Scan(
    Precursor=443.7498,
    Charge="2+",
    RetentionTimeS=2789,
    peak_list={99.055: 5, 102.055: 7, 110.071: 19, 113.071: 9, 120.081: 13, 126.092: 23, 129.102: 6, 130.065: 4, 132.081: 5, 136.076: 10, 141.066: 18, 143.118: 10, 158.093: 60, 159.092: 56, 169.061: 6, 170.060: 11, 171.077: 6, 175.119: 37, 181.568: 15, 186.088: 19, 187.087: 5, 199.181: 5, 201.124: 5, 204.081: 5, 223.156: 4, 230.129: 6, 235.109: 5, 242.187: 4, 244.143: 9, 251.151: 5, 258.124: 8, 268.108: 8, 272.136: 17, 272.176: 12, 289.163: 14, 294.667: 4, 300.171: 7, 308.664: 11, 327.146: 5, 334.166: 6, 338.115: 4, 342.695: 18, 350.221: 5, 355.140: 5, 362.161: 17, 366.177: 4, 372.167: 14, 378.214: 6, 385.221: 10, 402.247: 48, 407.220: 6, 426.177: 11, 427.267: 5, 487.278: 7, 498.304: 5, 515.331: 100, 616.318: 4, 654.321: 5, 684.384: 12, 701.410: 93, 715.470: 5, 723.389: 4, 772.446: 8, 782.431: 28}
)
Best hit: NAWLLNR
ID confidence: 99%
Mods: none; Calculated monoisotopic mass: 885.4821 Da; Error: +3.3 ppm; Explained intensity: 62%; Backbone bonds with an ion: 6 of 6; Protein match: Vacuolar amino acid transporter 6 (AVT6, P40074); Protein's organism: Saccharomyces cerevisiae; Precursor neutral mass: 885.485 Da
Peak annotations: 158.09 = a2 | 159.09 = immonium W | 169.06 = b2-17 | 175.12 = y1 | 186.09 = b2 | 230.13 = AW-28 internal | 258.12 = AW internal | 272.14 = y2-17 | 272.18 = WL-28 internal | 289.16 = y2 | 300.17 = WL internal | 342.70 = y5-17(2+) | 355.14 = b3-17 | 372.17 = b3 | 378.21 = y6-17(2+) | 385.22 = y3-17 | 402.25 = y3 | 498.30 = y4-17 | 515.33 = y4 | 684.38 = y5-17 | 701.41 = y5 | 772.45 = y6

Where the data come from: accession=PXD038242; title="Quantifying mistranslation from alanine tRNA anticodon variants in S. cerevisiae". The material is from Saccharomyces cerevisiae. The sample: material: cells; medium: medium lacking leucine and uracil. Cleaved with trypsin. Instrument: Orbitrap Eclipse; fragmentation: HCD.